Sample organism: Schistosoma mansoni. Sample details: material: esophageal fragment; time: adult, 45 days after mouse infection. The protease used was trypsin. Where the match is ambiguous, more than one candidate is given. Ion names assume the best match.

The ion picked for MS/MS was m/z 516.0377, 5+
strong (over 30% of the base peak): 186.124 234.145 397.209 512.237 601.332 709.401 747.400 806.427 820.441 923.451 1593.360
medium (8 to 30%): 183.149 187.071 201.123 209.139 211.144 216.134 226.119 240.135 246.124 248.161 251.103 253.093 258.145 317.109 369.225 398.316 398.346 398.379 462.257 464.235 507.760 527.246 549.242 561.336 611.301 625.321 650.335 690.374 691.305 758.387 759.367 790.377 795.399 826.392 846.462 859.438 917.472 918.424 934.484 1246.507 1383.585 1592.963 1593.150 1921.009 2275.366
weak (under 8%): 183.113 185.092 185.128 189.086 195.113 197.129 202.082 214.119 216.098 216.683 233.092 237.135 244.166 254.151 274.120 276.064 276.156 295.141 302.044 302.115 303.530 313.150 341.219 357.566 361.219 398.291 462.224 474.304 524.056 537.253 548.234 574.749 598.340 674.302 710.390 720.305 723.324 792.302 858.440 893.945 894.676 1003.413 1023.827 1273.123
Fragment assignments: 234.145 -> y2, 397.209 -> y3, 512.237 -> y4, 611.301 -> y5, 826.392 -> y7, 923.451 -> y8, 462.224 -> y8 2+, 216.134 -> y2-H2O, 254.151 -> b3-H2O, 244.166 -> a3
Rank 1: SALSWDHHEQTSHHPSQVDYSK
ID confidence: 90%
Chemical formula: C111H158N34O38
Error: +1.7 ppm
Bond coverage: 6 of 21
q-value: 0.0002
Protein match: Putative cortactin (A0A3Q0KVC0)
Residues the ladder does not order: S1-H14, S16-Q17, S21-K22
Another precursor seems to contribute: GEVGESISVR (2+, m/z 516.77): 187.071 -> b2, 361.219 -> y3, 474.304 -> y4, 561.336 -> y5, 690.374 -> y6, 747.400 -> y7